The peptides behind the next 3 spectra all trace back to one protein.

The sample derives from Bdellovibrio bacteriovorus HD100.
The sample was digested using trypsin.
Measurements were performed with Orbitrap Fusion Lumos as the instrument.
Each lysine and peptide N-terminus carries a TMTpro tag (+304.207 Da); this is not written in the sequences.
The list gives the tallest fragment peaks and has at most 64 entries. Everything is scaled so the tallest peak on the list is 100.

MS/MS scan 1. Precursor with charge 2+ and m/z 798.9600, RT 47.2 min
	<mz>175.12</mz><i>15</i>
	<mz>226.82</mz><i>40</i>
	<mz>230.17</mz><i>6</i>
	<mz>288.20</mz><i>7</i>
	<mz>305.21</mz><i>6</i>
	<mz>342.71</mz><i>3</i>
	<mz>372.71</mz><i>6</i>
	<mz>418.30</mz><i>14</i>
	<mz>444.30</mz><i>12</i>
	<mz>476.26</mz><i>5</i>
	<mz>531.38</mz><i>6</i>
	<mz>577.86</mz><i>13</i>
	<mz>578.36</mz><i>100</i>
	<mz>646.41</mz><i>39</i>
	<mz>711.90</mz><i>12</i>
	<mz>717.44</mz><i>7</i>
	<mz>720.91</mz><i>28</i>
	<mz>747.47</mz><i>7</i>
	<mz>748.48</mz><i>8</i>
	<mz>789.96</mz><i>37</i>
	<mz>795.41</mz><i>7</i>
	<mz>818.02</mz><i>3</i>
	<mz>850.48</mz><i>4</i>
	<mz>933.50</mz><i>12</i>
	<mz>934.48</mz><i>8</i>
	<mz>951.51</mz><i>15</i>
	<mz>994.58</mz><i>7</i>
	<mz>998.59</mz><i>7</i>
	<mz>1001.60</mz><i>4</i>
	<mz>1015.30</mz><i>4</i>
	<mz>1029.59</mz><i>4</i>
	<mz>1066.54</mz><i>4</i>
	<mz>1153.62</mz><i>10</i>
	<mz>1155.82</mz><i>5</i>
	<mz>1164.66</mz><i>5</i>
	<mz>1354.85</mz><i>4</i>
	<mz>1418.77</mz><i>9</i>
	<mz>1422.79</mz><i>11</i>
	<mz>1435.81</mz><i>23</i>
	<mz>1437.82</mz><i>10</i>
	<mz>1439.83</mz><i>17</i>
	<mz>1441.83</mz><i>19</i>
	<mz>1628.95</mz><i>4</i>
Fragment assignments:
- y1 +R, 175.12
- y3 +LR, 444.30
- y8, 951.51
- y8^2+, 476.26
- y9 +D, 1066.54
- b1 +I, 418.30
- b2 +L, 531.38
- b3 +D, 646.41
- b4 +A, 717.44
- b8, 1153.62
- b10^2+ +LR, 711.90
- y8-H2O, 933.50
- y8-NH3, 934.48
- p-H2O^2+, 789.96
- whole tag, 305.21
First choice: ILDAPHSDLRR (confident, 99%)

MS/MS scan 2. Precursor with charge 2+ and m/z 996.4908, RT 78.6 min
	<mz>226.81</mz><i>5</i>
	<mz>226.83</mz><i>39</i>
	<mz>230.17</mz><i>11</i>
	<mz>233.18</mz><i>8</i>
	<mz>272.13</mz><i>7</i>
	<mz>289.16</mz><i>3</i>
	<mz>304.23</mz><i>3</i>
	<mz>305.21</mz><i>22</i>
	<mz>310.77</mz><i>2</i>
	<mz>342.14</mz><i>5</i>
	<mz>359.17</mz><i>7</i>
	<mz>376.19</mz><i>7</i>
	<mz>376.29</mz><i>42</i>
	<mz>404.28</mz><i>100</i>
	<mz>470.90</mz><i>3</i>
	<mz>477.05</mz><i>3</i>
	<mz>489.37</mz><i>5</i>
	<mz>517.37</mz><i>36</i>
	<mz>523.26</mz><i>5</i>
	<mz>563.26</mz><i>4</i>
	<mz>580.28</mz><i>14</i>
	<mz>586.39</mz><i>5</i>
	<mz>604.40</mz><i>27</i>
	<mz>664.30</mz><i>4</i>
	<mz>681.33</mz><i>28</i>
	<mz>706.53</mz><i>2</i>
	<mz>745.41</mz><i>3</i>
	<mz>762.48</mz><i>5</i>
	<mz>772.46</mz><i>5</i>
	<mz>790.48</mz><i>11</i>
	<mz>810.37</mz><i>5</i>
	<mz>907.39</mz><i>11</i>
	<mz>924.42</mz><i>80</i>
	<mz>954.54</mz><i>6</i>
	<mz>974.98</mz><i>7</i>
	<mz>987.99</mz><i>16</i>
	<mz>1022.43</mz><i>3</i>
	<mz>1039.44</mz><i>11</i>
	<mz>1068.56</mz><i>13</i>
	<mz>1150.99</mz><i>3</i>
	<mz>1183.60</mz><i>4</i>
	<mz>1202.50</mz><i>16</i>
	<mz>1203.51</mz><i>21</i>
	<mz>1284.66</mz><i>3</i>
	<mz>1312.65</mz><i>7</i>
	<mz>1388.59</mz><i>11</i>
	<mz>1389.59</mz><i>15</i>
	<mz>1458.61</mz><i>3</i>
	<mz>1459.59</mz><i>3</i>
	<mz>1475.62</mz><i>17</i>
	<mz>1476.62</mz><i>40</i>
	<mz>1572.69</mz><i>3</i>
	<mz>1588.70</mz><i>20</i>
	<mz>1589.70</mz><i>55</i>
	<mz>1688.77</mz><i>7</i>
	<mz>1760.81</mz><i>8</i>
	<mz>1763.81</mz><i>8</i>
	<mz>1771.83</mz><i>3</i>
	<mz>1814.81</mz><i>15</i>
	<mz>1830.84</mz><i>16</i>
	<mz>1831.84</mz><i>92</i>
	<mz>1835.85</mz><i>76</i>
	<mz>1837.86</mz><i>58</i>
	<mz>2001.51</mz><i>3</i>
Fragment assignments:
- y2 +NR, 289.16
- y3 +S, 376.19
- y4 +F, 523.26
- y5 +G, 580.28
- y6 +T, 681.33
- y7 +E, 810.37
- y8 +N, 924.42
- y9 +D, 1039.44
- y10 +Y, 1202.50
- y11 +W, 1388.59
- y12 +S, 1475.62
- y13 +L, 1588.70
- b1 +V, 404.28
- b2 +L, 517.37
- b3 +S, 604.40
- b4 +W, 790.48
- b6 +YD, 1068.56
- y2-NH3, 272.13
- y3-NH3, 359.17
- y5-NH3, 563.26
- y6-NH3, 664.30
- y8-NH3, 907.39
- y9-NH3, 1022.43
- b3-H2O, 586.39
- b4-H2O, 772.46
- a1, 376.29
- a2, 489.37
- a4, 762.48
- p-NH3^2+, 987.99
- whole tag, 305.21
- y10 M+1, 1203.51
- y11 M+1, 1389.59
First choice: VLSWYDNETGFSNR (confident, 99%)

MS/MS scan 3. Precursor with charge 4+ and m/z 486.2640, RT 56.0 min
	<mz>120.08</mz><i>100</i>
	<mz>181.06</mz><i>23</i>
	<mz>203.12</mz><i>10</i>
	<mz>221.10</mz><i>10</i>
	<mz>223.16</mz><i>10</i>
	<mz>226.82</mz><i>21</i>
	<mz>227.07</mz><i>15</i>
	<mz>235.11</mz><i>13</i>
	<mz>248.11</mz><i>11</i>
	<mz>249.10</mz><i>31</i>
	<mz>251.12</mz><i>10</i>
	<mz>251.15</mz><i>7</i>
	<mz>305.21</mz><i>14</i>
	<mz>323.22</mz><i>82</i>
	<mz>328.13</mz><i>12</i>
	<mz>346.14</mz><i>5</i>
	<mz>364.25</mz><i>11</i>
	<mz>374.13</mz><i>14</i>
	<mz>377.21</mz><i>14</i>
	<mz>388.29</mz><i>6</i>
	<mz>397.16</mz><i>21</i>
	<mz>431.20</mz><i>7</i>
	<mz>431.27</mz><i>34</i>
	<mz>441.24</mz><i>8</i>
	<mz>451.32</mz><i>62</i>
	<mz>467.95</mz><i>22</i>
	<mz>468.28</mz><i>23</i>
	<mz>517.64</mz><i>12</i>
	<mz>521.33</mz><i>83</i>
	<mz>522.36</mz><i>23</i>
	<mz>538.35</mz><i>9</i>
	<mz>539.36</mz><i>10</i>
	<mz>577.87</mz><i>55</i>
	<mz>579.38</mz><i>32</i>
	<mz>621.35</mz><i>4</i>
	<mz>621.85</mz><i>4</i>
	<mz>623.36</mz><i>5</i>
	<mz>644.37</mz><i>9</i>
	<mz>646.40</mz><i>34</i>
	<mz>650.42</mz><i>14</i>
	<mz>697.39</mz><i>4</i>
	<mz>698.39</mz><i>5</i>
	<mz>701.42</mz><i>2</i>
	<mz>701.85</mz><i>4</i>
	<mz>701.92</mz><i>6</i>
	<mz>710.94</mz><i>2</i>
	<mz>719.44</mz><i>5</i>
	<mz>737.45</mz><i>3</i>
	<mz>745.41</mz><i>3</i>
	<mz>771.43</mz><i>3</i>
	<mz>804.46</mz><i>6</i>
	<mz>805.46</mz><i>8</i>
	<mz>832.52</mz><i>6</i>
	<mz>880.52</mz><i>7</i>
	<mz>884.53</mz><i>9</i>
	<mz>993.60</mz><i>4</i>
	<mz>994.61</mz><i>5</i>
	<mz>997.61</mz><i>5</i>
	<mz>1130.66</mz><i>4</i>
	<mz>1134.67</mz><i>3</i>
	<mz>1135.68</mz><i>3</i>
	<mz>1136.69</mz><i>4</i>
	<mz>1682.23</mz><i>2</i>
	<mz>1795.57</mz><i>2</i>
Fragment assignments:
- y1 +K, 451.32
- y2 +A, 522.36
- y3 +G, 579.38
- y4 +A, 650.42
- y5 +S, 737.45
- y5-H2O, 719.44
- y6-H2O, 832.52
- b10-H2O^2+, 701.85
- internal MQH, 397.16
- F immonium, 120.08
- whole tag, 305.21
First choice: EDFMQHISAGAK (confident, 99%)

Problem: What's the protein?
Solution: Glyceraldehyde-3-phosphate dehydrogenase (gapdh, Q6MP20).

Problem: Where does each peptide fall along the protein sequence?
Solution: EDFMQHISAGAK (103-114), ILDAPHSDLRR (187-197), VLSWYDNETGFSNR (309-322).

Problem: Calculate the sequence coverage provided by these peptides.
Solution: Out of 335 residues, 37; that is 11%.